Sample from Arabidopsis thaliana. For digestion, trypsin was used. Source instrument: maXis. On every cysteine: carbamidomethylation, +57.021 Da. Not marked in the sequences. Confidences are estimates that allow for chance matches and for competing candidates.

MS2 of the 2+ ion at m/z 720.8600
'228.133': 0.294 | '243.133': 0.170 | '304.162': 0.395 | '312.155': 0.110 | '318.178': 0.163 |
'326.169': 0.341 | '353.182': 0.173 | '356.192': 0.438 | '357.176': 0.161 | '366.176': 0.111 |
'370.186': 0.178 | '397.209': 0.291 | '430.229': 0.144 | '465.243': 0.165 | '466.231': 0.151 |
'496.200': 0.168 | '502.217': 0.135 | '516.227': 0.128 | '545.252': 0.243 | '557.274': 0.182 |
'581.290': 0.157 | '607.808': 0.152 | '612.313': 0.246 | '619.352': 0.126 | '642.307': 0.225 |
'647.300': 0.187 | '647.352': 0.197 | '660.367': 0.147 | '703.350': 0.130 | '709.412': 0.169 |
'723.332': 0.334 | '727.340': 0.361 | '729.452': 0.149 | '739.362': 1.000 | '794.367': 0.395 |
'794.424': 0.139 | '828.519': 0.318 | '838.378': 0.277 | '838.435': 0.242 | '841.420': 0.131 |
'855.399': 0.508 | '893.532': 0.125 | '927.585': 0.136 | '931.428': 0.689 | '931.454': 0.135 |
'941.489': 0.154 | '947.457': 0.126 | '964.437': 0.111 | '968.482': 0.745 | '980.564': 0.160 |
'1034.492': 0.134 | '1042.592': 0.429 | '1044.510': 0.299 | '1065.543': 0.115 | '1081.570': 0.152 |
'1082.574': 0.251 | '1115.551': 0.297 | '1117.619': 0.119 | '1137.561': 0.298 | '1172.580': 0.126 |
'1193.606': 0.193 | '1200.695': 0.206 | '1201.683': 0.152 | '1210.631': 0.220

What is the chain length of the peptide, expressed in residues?
Residues: 12.

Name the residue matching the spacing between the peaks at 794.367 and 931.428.
Spacing 137.061 -> histidine (H), residue mass 137.059.

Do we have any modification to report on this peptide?
Negative.

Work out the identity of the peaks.
y2 = 304.162 | b3 = 326.169 | b4 = 397.209 | y10 2+ = 607.808 | y5 = 647.300 | b6 = 647.352 | y6 = 794.367 | b7 = 794.424 | y7 = 931.428 | y8 = 1044.510 | y9 = 1115.551 | b10 = 1137.561

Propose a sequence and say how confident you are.
1. PEVALHFVEDER (prob. 99%)

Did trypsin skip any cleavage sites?
No, none.

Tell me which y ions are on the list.
y2, y5, y6, y7, y8, y9 and y10.